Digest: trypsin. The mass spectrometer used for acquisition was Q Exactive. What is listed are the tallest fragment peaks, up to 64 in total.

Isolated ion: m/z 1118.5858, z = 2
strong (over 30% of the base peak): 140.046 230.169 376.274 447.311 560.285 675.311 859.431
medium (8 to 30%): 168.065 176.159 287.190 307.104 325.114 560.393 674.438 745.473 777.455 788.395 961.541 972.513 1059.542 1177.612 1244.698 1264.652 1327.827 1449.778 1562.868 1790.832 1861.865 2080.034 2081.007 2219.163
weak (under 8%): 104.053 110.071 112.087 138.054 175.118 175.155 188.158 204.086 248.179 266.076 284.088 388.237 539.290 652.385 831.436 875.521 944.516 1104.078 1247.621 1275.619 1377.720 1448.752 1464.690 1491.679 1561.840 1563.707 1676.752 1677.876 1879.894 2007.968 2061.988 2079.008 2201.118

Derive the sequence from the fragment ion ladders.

The neutral mass of the precursor (m/z 1118.5858, 2+) is 2235.157 Da.

Series: y; read from: C-terminus; start: water plus a proton (19.018):
y1 376.274: +357.256 = K(+229.16)
y2 447.311: +71.037 = A
y3 560.393: +113.082 = L/I
y4 674.438: +114.045 = N
y5 745.473: +71.035 = A
y7 961.541: +216.068 = possibly D + T, or E + S
y9 1177.612: +216.071 = possibly D + T, or E + S
y10 1264.652: +87.040 = S
y? 1561.840: +297.188 = a gap, not read here
Taking the last y ion from MH+ leaves 674.32 = a gap, not read here

b ladder, read from the N-terminal end, beginning with a proton (1.007):
b1 287.190: +286.183 = G with the terminal +229.16
b2 388.237: +101.047 = T
b4 560.285: +172.048 = possibly D + G
b5 675.311: +115.026 = D
b6 788.395: +113.084 = L/I
b7 859.431: +71.036 = A
b8 972.513: +113.082 = L/I
b9 1059.542: +87.029 = S
b11 1275.619: +216.077 = possibly D + T, or E + S
b13 1491.679: +216.060 = possibly D + T, or E + S

That gives [TMT6plex]-GT<172.048>DLALS<216.077><216.060>ANLAK[TMT6plex]; these steps do not settle the rest. Read L as L or I.

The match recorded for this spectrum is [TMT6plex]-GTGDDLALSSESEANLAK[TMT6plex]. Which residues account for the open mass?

GD weighs 172.048, for the gap of 172.048.
SE weighs 216.075, for the gap of 216.077.
SE weighs 216.075, for the gap of 216.060.
Whole peptide: calculated 2235.164 Da, measured 2235.157.

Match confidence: very strong
Fragment matches: {"tag ion": 230.169, "b1": 287.190, "y1": 376.274, "b2": 388.237, "y2": 447.311, "b4": 560.285, "y3": 560.393, "y4": 674.438, "b5": 675.311, "y5": 745.473, "b6": 788.395, "a7": 831.436, "b7": 859.431, "y7-NH3": 944.516, "y7": 961.541, "b8": 972.513, "b9": 1059.542, "y9": 1177.612, "y10-NH3": 1247.621, "y10": 1264.652, "b11": 1275.619, "b13": 1491.679, "y13": 1561.840}